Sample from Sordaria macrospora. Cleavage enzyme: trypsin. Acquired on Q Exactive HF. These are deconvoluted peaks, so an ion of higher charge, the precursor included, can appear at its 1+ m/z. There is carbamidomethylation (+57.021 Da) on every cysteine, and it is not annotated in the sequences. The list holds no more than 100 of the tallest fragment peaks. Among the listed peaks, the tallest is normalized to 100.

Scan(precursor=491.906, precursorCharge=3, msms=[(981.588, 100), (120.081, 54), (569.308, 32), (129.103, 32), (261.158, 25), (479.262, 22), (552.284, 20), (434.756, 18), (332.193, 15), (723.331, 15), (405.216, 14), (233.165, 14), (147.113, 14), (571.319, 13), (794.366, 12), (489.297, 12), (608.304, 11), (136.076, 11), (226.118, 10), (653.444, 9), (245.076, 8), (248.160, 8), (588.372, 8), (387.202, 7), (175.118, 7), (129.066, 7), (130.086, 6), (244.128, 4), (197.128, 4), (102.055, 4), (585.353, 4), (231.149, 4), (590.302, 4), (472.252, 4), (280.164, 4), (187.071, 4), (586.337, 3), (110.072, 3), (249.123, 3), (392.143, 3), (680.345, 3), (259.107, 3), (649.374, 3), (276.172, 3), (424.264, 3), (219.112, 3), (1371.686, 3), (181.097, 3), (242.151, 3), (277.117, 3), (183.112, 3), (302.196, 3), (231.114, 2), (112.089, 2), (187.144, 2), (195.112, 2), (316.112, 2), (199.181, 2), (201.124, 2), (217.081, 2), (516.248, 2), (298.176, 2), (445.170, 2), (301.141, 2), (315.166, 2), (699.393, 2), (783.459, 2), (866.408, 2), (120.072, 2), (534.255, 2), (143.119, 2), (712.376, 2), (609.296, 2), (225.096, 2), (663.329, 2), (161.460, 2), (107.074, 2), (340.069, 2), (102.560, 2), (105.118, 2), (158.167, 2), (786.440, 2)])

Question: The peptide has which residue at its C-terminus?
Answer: K, lysine.

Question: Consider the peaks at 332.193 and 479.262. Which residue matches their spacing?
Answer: They sit 147.069 apart, and that matches phenylalanine (F) (residue mass 147.068).

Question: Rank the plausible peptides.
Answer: {"KFEFQADEFANK": "confident"}

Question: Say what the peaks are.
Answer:
mz,ion
102.055,imm E
120.081,imm F
129.103,y1-H2O
130.086,y1-NH3
147.113,y1
244.128,y2-NH3
261.158,y2
276.172,b2
315.166,y3-NH3
316.112,internal-ADE
332.193,y3
387.202,b3-H2O
392.143,internal-DEF
405.216,b3
479.262,y4
552.284,b4
590.302,y5-H2O
608.304,y5
680.345,b5
723.331,y6
794.366,y7
866.408,b7

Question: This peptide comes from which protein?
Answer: CAAX prenyl protease (SMACR_03088, A0A8S8ZBQ4), residues 375 to 386.

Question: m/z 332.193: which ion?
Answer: The peak at m/z 332.193 is y3: the last 3 residues (ANK), charge 1+.

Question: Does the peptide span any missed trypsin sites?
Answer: The missed-cleavage count is 1, with no cut after K1.